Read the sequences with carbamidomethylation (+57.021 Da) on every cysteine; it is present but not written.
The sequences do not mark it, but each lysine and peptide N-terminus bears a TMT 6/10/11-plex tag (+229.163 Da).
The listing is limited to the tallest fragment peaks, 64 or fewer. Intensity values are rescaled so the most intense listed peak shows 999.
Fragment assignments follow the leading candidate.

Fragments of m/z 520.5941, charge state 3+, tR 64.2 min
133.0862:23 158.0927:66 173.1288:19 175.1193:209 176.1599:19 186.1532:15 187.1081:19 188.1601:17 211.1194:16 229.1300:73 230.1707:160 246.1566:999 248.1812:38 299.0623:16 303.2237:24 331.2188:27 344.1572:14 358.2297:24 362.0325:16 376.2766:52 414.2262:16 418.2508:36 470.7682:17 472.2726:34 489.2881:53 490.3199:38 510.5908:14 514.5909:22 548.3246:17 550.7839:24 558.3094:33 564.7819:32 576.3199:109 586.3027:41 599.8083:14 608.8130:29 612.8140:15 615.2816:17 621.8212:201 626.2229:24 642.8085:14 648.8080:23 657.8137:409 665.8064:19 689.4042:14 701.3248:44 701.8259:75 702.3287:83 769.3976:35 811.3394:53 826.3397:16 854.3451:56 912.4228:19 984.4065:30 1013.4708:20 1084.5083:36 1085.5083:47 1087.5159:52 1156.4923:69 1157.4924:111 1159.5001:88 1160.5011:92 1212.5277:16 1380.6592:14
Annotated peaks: y1 = 175.1193, y2 = 246.1566, y12(2+) = 615.2816, b1 = 331.2188, b2 = 418.2508, b3 = 489.2881, b4 = 576.3199, b5 = 689.4042, y1-NH3 = 158.0927, y2-NH3 = 229.1300, y8-NH3 = 854.3451, y12-NH3 = 1212.5277, b4-H2O = 558.3094, a1 = 303.2237, a4 = 548.3246, prec-H2O(3+) = 514.5909, whole tag = 230.1707
ID: TSASIGSLCADAR with a sodium ion in place of a proton (+21.982 Da) (unlocalised)
Estimated probability: 0.90
Other candidates: none close
From protein: Myelin proteolipid protein (Plp1, P60202)
Protein's organism: Mus musculus

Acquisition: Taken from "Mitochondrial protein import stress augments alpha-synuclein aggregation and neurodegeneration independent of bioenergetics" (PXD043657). The biological material was derived from Mus musculus. Digestion was done with trypsin. Source instrument: Orbitrap Fusion Lumos.